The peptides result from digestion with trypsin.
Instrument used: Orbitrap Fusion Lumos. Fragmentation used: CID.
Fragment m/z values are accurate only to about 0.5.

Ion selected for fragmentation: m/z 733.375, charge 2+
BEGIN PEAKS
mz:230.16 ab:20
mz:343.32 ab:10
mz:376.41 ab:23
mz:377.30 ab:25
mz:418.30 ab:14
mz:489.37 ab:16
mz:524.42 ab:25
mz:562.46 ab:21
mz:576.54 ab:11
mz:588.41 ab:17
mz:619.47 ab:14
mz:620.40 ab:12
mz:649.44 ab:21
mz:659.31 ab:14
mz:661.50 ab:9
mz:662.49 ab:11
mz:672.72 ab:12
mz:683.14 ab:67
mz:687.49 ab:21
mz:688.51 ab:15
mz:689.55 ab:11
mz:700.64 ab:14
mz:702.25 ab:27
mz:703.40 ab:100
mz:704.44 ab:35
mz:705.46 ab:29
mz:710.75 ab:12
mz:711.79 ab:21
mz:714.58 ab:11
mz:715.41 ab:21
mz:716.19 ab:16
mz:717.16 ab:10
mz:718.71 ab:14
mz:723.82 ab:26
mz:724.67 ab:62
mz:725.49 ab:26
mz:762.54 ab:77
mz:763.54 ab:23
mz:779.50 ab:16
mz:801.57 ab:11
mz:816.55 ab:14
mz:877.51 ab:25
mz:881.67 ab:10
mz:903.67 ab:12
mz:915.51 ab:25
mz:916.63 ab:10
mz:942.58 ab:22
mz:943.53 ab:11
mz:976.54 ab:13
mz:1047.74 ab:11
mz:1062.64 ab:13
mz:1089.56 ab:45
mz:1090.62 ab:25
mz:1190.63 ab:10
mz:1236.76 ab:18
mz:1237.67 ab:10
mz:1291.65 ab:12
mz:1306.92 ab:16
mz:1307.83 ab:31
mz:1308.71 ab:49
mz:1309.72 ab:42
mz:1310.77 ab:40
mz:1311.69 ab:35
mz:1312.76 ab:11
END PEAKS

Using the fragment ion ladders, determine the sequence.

The neutral mass calculated from the precursor m/z 733.375 and charge 2+ is 1464.735 Da.

Reading from the C-terminal end, the y series starts at water plus a proton (19.018):
y? 779.50: +760.48 = a gap, not read here
y? 942.58: +163.08 = Y
y? 1089.56: +146.98 = F
Remaining mass between the last y ion and MH+: 376.18 = F with the terminal +229.16

b-ion series, N-terminus onward, starting at 1.007 (a proton):
b1 377.30: +376.29 = F with the terminal +229.16
b2 524.42: +147.12 = F
b3 687.49: +163.07 = Y
b4 801.57: +114.08 = N
b5 915.51: +113.94 = N
b6 1062.64: +147.13 = F
b7 1190.63: +127.99 = Q
b8 1291.65: +101.02 = T
Step from the last b ion to MH+ less water: 156.08 = R

So the match is (tmt)-FFYNNFQTR, and its mass works out to 1464.735 Da.

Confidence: 0.99
Fragment ions:
- y(6), 779.50
- y(7), 942.58
- y(8), 1089.56
- b(1), 377.30
- b(2), 524.42
- b(3), 687.49
- b(4), 801.57
- b(5), 915.51
- b(6), 1062.64
- b(7), 1190.63
- b(8), 1291.65
- precursor-H2O++, 724.67
- b(5) 13C, 916.63
- y(7) 13C, 943.53
- y(8) 13C, 1090.62